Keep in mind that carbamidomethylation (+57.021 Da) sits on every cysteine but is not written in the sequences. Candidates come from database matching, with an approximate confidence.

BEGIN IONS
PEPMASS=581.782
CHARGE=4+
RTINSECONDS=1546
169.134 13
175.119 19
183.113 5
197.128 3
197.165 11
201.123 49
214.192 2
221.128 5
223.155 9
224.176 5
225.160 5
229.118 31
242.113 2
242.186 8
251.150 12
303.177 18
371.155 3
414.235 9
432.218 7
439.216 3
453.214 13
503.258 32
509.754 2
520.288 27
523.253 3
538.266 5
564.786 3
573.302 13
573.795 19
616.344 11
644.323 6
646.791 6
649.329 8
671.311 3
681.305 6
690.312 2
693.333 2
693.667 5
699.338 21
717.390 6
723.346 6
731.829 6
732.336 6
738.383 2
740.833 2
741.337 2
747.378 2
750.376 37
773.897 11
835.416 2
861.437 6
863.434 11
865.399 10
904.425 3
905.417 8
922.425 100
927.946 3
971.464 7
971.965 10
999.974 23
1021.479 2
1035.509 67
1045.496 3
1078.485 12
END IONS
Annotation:
ion	m/z
y1	175.119
a2	201.123
b2	229.118
PGS internal	242.113
y2	303.177
EPGS internal	371.155
y3	432.218
y4	503.258
y5	616.344
y20³⁺	699.338
y6	717.390
b14²⁺	732.336
y8	861.437
y16²⁺	863.434
y17²⁺	927.946
y18²⁺	971.464
y18²⁺ isotope	971.965
y19²⁺	999.974
y9	1021.479
y10	1078.485
What it could be:
1. VEPGSEGSRPHIGCGSTLAEQR, 99%
PTMs: only the fixed ones
Calculated monoisotopic mass: 2323.0975 Da
Bonds covered: 14 of 21
From protein: Non-ribosomal peptide synthetase/polyketide synthase (MXAN_3779, Q1D5W2)
Organism: Myxococcus xanthus
Neutral mass: 2323.099 Da
Probably co-isolated: KLGDTEPTFR, 2+, precursor 582.31. Ions: b2 242.186, b4 414.235, y4 520.288, b6 644.323, y5 649.329, y6 750.376, y8 922.425, y9 1035.509

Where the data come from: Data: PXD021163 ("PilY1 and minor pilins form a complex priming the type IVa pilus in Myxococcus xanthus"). Source species: Myxococcus xanthus DK 1622. enzyme=trypsin. Acquired on Q Exactive.